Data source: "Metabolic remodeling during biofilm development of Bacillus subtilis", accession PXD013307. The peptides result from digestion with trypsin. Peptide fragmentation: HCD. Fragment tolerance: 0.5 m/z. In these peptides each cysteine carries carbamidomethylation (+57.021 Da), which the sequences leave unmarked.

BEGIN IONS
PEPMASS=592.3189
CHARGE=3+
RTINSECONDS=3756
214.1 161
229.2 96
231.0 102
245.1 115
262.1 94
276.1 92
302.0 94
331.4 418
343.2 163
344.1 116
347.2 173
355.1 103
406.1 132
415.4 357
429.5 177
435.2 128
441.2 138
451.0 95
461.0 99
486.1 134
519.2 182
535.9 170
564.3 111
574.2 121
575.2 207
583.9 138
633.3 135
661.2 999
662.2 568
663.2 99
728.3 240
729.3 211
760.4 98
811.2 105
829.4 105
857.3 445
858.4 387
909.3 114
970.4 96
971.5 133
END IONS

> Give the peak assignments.
435.2: y3+, 564.3: y4+, 661.2: y5+, 331.4: y5++, 760.4: y6+, 857.3: y7+, 429.5: y7++, 276.1: b2+, 633.3: b5+, 486.1: b4-H2O+, 728.3: b6-H2O+, 415.4: b7-H2O++, 662.2: y5+ M+1

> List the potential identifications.
QFLDELTAPVPELFR
Posterior probability: 0.99

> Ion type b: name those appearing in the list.
b2 and b5.

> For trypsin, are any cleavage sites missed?
None were missed.

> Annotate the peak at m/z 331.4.
The peak at m/z 331.4 belongs to y5++, i.e. the last 5 residues (PELFR), charge 2+.

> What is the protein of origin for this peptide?
Membrane protein YneK (yneK, P45711), residues 65 to 79.